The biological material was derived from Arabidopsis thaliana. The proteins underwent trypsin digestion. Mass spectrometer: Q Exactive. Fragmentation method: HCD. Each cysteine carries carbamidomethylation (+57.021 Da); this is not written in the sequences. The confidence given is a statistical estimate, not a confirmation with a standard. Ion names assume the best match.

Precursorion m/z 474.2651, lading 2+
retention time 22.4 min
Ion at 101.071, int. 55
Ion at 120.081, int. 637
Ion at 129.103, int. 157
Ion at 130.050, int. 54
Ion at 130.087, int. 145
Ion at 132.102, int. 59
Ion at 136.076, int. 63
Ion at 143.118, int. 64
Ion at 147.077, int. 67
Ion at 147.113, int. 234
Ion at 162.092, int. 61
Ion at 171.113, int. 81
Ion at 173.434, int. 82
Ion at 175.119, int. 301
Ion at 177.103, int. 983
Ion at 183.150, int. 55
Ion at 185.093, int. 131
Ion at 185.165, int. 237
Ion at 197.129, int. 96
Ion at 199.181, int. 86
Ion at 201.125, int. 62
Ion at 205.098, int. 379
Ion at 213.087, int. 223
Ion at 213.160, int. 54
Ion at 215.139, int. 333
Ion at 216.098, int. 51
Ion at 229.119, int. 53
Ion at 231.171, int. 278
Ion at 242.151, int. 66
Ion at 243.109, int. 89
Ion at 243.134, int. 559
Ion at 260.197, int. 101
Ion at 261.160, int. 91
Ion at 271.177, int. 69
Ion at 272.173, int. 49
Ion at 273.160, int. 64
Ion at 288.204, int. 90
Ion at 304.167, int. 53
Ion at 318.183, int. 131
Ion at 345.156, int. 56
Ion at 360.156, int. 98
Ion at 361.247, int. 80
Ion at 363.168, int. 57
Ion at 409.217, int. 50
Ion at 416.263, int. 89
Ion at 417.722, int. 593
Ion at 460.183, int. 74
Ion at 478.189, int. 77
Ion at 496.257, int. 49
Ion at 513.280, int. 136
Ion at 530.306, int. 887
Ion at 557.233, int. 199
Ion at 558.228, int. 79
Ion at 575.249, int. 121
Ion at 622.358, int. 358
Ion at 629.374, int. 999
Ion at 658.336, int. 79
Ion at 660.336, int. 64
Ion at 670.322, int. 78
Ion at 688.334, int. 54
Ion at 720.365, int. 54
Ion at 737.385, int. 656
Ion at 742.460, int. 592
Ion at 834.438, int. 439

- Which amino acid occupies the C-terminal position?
  K = lysine.

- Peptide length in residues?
  It contains 8 residues.

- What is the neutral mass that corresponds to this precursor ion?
  946.516 Da, obtained as 2 × (m/z − 1.00728).

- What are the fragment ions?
  - y(1), 147.113
- y(2), 260.197
- y(3), 361.247
- y(5), 622.358
- y(6), 737.385
- y(7), 834.438
- y(7)^2+, 417.722
- b(6), 688.334
- y(1)-H2O, 129.103
- y(1)-NH3, 130.087
- y(6)-NH3, 720.365
- b(6)-H2O, 670.322
- a(2), 183.150
- a(6), 660.336
- int. FNT-H2O, 345.156
- int. PDF, 360.156
- int. FNT, 363.168
- int. PDFNT, 575.249
- Imm-F, 120.081

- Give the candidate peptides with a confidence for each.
  #1 IPDFNTLK (99%)

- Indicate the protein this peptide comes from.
  Small ribosomal subunit protein mL103 (rPPR7) (At4g36680, Q9M065), residues 345 to 352 (other genes whose proteins hold it: 1).